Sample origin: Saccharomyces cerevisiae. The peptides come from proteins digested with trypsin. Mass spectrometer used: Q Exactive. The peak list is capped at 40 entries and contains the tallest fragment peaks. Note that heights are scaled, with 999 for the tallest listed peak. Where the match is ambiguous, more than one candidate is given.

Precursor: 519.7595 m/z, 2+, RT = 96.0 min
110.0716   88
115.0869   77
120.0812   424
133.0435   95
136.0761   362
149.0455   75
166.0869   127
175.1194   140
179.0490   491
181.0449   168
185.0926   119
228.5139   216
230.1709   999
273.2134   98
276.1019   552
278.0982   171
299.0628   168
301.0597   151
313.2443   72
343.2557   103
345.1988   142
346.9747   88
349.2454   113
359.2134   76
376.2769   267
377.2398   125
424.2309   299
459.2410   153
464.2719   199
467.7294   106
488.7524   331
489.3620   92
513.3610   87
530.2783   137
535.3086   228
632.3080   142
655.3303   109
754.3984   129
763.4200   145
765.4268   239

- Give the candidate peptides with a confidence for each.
  1. [+229.1629]-FSALDPC[+57.0215] | probable

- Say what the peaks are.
  120.0812: immonium F
133.0435: immonium C(cam)
179.0490: y1
230.1709: intact tag
276.1019: y2
349.2454: a1
377.2398: b1
464.2719: b2
535.3086: b3
763.4200: b5

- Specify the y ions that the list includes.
  y1 and y2.

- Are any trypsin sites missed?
  No, none.